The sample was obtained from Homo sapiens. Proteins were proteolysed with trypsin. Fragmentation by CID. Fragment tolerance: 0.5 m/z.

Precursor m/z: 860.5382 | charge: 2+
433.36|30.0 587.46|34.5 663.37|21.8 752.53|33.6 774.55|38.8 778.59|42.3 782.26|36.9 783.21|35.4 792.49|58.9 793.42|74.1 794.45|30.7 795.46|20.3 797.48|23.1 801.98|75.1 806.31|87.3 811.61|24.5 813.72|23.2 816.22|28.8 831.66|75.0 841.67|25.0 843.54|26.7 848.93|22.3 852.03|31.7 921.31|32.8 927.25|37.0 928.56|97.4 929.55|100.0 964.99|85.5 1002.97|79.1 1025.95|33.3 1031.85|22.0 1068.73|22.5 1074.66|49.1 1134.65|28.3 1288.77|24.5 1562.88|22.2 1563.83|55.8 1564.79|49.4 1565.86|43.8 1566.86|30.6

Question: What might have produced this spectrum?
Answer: (+229.16)-K(+229.16)LIDEMVGK(+229.16)
Confidence in the match: near certain, 98%

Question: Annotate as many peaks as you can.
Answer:
433.36: y2 +GK(+229.16)
663.37: y4 +MV
792.49: y5 +E
587.46: b1 +(+229.16)-K(+229.16)
813.72: b3 +LI
928.56: b4 +D